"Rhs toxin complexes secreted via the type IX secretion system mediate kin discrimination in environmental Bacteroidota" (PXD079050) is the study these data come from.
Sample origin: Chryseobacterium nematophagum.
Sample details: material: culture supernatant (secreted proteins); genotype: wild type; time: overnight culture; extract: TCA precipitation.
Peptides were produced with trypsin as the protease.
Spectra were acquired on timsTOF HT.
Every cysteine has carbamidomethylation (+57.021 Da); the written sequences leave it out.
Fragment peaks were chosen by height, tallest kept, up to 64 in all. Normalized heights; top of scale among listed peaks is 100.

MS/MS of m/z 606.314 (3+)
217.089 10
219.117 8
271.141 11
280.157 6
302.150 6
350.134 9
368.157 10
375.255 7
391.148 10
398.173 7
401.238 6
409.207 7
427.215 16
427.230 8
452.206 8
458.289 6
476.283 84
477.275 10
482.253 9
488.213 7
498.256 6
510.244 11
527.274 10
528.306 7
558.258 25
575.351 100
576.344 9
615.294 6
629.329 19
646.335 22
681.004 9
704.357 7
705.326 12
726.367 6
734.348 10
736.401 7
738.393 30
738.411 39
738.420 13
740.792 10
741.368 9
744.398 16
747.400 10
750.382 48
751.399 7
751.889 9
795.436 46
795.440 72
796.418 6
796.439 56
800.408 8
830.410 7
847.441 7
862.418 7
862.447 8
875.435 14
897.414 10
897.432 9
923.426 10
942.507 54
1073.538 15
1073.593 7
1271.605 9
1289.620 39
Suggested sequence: AFVPLSEMFGYVTSLR
Confidence: 0.99
PTMs: none; Monoisotopic mass: 1815.9229 Da; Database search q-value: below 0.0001; Organism: Chryseobacterium nematophagum; Residues whose order the peaks leave open: A1-F2, P4-L5, S6-E7, T13-R16
Peak annotations: 219.117: b2, 401.238: int. VTSL, 476.283: y4, 558.258: int. PLSEM, 575.351: y5, 705.326: int. PLSEMF, 738.411: y6, 741.368: y13-H2O(2+), 744.398: b7, 750.382: y13(2+), 795.436: y7, 847.441: a8, 875.435: b8, 942.507: y8, 1073.538: y9, 1271.605: y11-H2O, 1289.620: y11